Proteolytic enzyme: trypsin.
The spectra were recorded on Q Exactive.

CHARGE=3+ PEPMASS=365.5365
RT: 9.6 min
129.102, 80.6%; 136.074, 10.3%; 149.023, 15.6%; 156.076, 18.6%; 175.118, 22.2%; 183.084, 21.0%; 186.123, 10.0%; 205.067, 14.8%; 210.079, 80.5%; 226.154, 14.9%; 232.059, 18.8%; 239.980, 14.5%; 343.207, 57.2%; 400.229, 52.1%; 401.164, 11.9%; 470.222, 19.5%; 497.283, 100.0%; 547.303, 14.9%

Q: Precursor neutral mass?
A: The value is 1093.588 Da, the product of (m/z − 1.00728) and 3.

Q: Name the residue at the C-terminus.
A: Arginine, written R.

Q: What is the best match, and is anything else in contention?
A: KPKEDPGPAR (0.99)

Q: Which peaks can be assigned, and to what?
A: 175.118 (y1 +R), 343.207 (y3 +PA), 400.229 (y4 +G), 497.283 (y5 +P), 226.154 (b2 +KP), 470.222 (internal PKED)

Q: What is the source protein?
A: Ribonuclease mitogillin (mitF, P67875, Aspergillus fumigatus), residues 138 to 147.